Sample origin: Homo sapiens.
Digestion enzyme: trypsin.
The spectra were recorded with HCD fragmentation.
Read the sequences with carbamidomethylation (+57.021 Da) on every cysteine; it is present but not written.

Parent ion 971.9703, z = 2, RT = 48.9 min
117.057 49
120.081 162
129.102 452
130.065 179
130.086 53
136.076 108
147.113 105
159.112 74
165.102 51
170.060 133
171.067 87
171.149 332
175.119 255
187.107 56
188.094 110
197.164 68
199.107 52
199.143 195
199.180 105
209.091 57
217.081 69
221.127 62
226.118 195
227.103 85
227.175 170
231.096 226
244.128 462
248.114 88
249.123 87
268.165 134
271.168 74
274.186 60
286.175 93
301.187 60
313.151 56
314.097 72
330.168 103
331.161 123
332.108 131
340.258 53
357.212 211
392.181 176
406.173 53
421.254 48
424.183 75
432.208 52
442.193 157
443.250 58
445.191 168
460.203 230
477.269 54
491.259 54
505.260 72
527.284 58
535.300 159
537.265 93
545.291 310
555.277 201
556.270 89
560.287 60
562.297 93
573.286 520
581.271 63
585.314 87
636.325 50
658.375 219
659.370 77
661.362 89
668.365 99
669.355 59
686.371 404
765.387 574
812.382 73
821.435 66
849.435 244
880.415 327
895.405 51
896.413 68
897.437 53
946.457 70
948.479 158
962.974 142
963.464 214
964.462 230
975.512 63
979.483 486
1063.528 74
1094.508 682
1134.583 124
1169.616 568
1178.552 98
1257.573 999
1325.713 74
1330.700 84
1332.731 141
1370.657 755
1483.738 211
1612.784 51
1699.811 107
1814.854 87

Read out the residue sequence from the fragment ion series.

The precursor ion (m/z 971.9703, charge 2+) has a neutral mass of 1941.926 Da.

y series, reading in from the C-terminus, initial value water plus a proton (19.018):
y1 175.119: +156.101 = R
y2 274.186: +99.067 = V
y3 421.254: +147.068 = F
y4 535.300: +114.046 = N
y6 765.387: +230.087 = a mass that would fit E + T
y7 880.415: +115.028 = D
y8 979.483: +99.068 = V
y9 1094.508: +115.025 = D
y10 1257.573: +163.065 = Y
y11 1370.657: +113.084 = L/I
y12 1483.738: +113.081 = L/I
y13 1612.784: +129.046 = E
y14 1699.811: +87.027 = S
y15 1814.854: +115.043 = D
From the last y ion to the whole peptide (MH+): 128.08 = K

Start at 1.007 (a proton) and follow the b series from the N-terminus:
b2 244.128: +243.121 = a mass that would fit D + K, or G + W, or R + S
b3 331.161: +87.033 = S
b4 460.203: +129.042 = E
b5 573.286: +113.083 = L/I
b6 686.371: +113.085 = L/I
b7 849.435: +163.064 = Y
b8 964.462: +115.027 = D
b9 1063.528: +99.066 = V
b10 1178.552: +115.024 = D

Putting the steps together: KDSELLYDVD{230.087}NFVR. This is not a full sequence. L = Leu or Ile.

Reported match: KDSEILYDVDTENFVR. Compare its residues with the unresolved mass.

Gap 230.087 -> TE (230.090)
Whole peptide: calculated 1941.932 Da, measured 1941.926.

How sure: 99%
Identified fragments: {"y1": 175.119, "y2": 274.186, "y3": 421.254, "y4": 535.300, "y6": 765.387, "y7": 880.415, "y8": 979.483, "y9": 1094.508, "y10": 1257.573, "y11": 1370.657, "y12": 1483.738, "y13": 1612.784, "y14": 1699.811, "y15": 1814.854, "b2": 244.128, "b3": 331.161, "b4": 460.203, "b5": 573.286, "b6": 686.371, "b7": 849.435, "b8": 964.462, "b9": 1063.528, "b10": 1178.552, "b2-H2O": 226.118, "b2-NH3": 227.103, "b3-H2O": 313.151, "b4-H2O": 442.193, "b5-H2O": 555.277, "b6-H2O": 668.365, "b8-H2O": 946.457, "b10-NH3^2": 581.271, "a4": 432.208, "a5": 545.291, "a6": 658.375, "a7": 821.435, "prec-H2O^2": 962.974, "prec-NH3^2": 963.464, "internal IL-CO": 199.180, "internal SE": 217.081, "internal IL": 227.175, "internal TE": 231.096, "internal DSE-H2O": 314.097, "internal SEI": 330.168, "internal DSE": 332.108, "internal LYD": 392.181, "internal SEIL": 443.250, "internal DSEI": 445.191, "F immonium": 120.081, "Y immonium": 136.076}